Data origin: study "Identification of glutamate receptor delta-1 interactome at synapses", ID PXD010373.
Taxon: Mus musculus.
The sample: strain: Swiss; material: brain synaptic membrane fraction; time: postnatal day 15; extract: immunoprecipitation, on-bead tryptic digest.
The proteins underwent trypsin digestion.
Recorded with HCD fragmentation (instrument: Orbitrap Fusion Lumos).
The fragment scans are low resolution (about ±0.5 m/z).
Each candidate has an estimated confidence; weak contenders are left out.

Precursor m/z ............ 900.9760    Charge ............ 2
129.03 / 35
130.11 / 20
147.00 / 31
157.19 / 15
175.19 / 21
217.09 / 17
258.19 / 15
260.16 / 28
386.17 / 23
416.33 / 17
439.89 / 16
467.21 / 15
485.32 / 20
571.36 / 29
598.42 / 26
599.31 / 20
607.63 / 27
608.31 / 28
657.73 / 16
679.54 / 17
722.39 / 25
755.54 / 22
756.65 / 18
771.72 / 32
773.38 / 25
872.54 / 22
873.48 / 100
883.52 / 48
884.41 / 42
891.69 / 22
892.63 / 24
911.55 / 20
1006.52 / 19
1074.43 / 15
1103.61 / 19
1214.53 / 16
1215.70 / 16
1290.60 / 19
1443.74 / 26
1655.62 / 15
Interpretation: RQAQSPSGVSSEVEVLK (90%)
PTMs: none
Share of listed intensity explained: 42%
Backbone bonds with an ion: 7 of 16
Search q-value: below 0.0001
Observed mass: 1799.937 Da
Fragment matches: a_1 (129.03) | y_1 (147.00) | y_2 (260.16) | b_4-NH3 (467.21) | b_5 (571.36) | b_13²⁺ (657.73) | b_7 (755.54) | b_15²⁺ (771.72) | y_8-H2O (872.54) | y_8-NH3 (873.48) | a_9 (883.52) | b_9 (911.55) | b_12 (1214.53)